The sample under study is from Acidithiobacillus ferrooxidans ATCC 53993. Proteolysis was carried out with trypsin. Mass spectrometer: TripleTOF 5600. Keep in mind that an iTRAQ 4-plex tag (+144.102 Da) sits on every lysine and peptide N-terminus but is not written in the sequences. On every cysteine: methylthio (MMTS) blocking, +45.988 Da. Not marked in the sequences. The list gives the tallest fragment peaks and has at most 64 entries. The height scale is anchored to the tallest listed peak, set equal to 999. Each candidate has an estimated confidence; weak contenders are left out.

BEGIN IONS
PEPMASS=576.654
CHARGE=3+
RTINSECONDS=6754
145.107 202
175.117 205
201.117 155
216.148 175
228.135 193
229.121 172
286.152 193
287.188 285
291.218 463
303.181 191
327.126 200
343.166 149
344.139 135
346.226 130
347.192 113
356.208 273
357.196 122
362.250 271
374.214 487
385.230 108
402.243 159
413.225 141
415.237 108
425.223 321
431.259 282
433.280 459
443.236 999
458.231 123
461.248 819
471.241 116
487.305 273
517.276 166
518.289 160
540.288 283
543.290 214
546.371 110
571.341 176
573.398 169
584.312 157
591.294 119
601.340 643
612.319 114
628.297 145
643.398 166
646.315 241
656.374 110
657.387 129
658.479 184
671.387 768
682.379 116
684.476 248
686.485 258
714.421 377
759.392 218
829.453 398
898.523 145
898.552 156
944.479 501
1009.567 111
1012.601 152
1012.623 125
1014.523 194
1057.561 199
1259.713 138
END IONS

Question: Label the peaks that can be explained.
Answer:
y_1 175.117
y_3 303.181
y_5 487.305
y_6 601.340
y_7 714.421
y_8 829.453
y_8 2+ 415.237
y_9 944.479
y_10 1057.561
b_1 216.148
b_2 287.188
b_3 374.214
b_4 461.248
b_6 671.387
b_9 1014.523
y_3-NH3 286.152
y_6-NH3 584.312
b_3-H2O 356.208
b_4-H2O 443.236
b_5-H2O 540.288
a_3 346.226
int(IN) 228.135

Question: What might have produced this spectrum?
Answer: AASSPLLDDINLAGAR
Match probability: 0.99
Probable co-eluting peptide: KVGIPDNVSDSMDLLAAK (4+, m/z 577.07): y_2 362.250, y_4 546.371, b_3 573.398, b_4 686.485, b_7 1012.601